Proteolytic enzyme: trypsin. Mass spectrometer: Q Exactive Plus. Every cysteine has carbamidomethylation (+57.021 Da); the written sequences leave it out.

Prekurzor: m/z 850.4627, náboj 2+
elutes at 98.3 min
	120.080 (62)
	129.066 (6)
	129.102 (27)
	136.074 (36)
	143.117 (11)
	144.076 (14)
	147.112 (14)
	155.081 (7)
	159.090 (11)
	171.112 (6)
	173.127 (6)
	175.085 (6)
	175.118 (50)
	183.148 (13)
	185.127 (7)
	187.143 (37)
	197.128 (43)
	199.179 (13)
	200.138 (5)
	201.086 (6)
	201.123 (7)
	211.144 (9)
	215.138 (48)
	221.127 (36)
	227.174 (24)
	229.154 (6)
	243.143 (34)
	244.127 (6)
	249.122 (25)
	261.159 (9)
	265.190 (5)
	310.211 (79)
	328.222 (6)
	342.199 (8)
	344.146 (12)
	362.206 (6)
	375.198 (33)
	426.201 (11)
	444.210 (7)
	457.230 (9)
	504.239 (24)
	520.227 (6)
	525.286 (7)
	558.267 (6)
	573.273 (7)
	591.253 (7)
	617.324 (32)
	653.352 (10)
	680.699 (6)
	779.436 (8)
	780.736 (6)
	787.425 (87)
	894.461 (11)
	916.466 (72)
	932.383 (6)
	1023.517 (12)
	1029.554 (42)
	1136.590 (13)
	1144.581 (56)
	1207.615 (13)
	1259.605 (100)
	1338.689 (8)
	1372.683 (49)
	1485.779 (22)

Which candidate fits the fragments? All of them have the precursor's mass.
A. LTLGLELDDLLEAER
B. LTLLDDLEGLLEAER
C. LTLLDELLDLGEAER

LTLLDDLEGLLEAER (B).

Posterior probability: 99%
Peak identities: 143.117 GL-28 internal; 171.112 GL internal; 175.118 y1; 187.143 a2; 197.128 b2-18; 199.179 LL-28 internal; 201.086 EA internal; 215.138 b2; 227.174 LL internal; 310.211 b3-18; 328.222 b3; 342.199 LLD internal; 344.146 LDD internal; 375.198 y3; 457.230 LLDD internal; 504.239 y4; 617.324 y5; 653.352 b6-18; 787.425 y7; 916.466 y8; 1029.554 y9; 1144.581 y10; 1259.605 y11; 1372.683 y12; 1485.779 y13